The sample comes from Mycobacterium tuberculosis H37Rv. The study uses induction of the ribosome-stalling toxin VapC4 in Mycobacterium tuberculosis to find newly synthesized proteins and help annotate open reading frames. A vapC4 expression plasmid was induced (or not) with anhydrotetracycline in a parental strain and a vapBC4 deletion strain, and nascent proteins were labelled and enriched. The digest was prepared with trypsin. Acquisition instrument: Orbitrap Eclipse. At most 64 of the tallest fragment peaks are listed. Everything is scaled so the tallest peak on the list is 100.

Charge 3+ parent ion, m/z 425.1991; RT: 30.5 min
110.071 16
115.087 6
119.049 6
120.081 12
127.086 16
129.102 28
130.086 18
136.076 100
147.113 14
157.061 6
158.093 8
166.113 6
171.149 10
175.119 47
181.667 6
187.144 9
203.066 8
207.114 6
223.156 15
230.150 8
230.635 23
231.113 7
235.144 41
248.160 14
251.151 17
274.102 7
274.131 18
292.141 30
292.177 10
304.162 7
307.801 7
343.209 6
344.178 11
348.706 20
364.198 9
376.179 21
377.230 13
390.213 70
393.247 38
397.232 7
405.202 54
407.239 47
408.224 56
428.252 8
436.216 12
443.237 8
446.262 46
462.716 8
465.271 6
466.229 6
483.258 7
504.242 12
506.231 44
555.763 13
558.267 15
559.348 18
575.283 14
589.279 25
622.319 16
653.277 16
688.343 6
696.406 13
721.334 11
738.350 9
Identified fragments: 175.12 y1, 166.11 y2++, 230.64 y3++, 575.28 y4, 738.35 y5, 405.20 y6++, 462.72 y7++, 506.23 y8++, 555.76 y9++, 158.09 y1-NH3, 443.24 y3-NH3, 558.27 y4-NH3, 721.33 y5-NH3, 235.14 a2, 274.10 internal SDA, 136.08 immonium Y
Assignment: YVSDAYDERR - 99%
Mods: none
Calculated monoisotopic mass: 1272.5735 Da
Precursor mass error: +1.6 ppm
Organism: Mycobacterium tuberculosis
Neutral mass: 1272.575 Da
Order not shown by the fragments: none
Probable co-eluting peptide: GPHIPTTK [z=2] - 147.11 y1, 248.16 y2, 292.14 b3, 446.26 y4, 559.35 y5, 696.41 y6